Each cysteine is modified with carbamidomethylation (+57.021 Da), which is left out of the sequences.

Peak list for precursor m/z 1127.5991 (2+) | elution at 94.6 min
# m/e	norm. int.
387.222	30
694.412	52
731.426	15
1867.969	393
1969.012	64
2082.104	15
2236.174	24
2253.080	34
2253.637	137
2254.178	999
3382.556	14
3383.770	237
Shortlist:
1. ATITPPLPEEIETMTLEQLK	0.90
Theoretical neutral mass: 2253.1814 Da | Precursor error: +1.0 ppm | Explained intensity: 78% | Cleavages seen: 5 of 19 | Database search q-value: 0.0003 | Measured neutral mass: 2253.184 Da
Fragment assignments:
387.22: b4+
694.41: b7+
731.43: y6+
1867.97: y16+
1969.01: y17+
2082.10: y18+
2254.18: precursor+

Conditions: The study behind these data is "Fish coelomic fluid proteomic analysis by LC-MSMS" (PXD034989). Protein digestion was performed with trypsin. MS instrument: timsTOF Pro.